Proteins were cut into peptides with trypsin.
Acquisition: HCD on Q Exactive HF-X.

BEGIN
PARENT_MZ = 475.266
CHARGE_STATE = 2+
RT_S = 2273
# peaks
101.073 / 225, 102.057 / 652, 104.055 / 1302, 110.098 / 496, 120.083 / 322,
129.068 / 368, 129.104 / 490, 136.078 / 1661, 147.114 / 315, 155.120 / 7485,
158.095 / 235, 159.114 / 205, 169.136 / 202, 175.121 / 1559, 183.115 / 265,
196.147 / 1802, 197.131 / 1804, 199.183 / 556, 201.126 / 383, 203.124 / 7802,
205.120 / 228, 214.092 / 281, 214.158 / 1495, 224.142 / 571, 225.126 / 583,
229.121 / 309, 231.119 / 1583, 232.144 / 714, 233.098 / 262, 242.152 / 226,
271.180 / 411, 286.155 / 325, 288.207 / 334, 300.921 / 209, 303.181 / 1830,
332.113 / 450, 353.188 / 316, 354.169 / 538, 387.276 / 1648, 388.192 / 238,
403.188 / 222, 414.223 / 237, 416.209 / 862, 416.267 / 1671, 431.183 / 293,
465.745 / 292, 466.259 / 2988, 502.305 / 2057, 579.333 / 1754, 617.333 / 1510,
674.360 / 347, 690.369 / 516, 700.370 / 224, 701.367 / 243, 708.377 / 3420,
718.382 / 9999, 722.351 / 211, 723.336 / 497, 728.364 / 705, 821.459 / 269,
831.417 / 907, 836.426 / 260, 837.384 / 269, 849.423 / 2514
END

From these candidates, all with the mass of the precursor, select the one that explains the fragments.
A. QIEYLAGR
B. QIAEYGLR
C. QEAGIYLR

Final answer: A, QIEYLAGR. The number of matched b and y ions is 9 for A, 5 for B and 3 for C.

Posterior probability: 0.99
Peak annotations:
ion	m/z
a1	101.073
immonium E	102.057
internal AG	129.068
immonium Y	136.078
y1-NH3	158.095
y1	175.121
a2	214.158
b2-H2O	224.142
b2-NH3	225.126
y2	232.144
b2	242.152
y3-NH3	286.155
y3	303.181
b3-H2O	353.188
b3-NH3	354.169
y4	416.267
prec-H2O++	466.259
y5	579.333
y6-H2O	690.369
b6-H2O	700.370
y6	708.377
b6	718.382
y7	821.459
Probable co-eluting peptide: VMTDDVIR/2 at m/z 474.75, with b2 231.119, y2 288.207, y3 387.276, y4 502.305, y5 617.333, y7 849.423